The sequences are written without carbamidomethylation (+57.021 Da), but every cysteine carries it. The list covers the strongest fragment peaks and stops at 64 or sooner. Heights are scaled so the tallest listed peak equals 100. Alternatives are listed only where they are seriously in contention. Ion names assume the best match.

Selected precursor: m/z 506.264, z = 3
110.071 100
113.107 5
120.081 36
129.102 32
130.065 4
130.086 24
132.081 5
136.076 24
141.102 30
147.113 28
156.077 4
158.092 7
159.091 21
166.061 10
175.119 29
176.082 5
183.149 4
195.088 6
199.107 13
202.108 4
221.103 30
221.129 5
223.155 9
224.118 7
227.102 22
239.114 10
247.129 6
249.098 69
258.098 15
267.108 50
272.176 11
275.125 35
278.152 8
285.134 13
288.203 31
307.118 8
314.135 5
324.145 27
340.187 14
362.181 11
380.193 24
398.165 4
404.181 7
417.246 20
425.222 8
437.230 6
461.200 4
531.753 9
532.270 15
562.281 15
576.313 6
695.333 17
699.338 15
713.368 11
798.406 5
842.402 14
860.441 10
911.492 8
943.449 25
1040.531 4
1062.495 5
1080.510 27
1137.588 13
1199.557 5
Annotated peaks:
- imm(H), 110.07
- imm(F), 120.08
- y_1-H2O, 129.10
- y_1-NH3, 130.09
- y_1, 147.11
- int. PE-CO, 199.11
- int. PE, 227.10
- a_2, 239.11
- int. HH-CO, 247.13
- b_2-H2O, 249.10
- b_2, 267.11
- int. HH, 275.13
- y_2, 278.15
- int. HF, 285.13
- int. IPE, 340.19
- b_3-H2O, 362.18
- b_3, 380.19
- y_3, 425.22
- y_4, 562.28
- int. PELVH, 576.31
- y_5, 699.34
- int. PELVHH, 713.37
- y_6, 798.41
- y_7, 911.49
- y_8, 1040.53
- y_9, 1137.59
Plausible peptides:
1. EHIPELVHHFMK - 99%
Modifications: none
Elemental formula: C70H105N19O17S
Share of listed intensity explained: 55%
Bond coverage: 10 of 11
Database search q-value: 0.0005
Source protein: Uncharacterized protein LOC118279217 (LOC118279217, A0A9R0DWW1)
Residues: 576-587
Organism: Spodoptera frugiperda
Measured neutral mass: 1515.770 Da

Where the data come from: Species listed for the study: Spodoptera frugiperda and Trichoplusia ni. Sample conditions: strain: Sf21; material: cells; extract: tryptic peptides, high pH reversed-phase prefractionated; method: MaxQuant Andromeda peak list, HCD FTMS. Protease for the digest: trypsin. Fragment m/z values are singly charged equivalents where a charge could be assigned, and as recorded otherwise.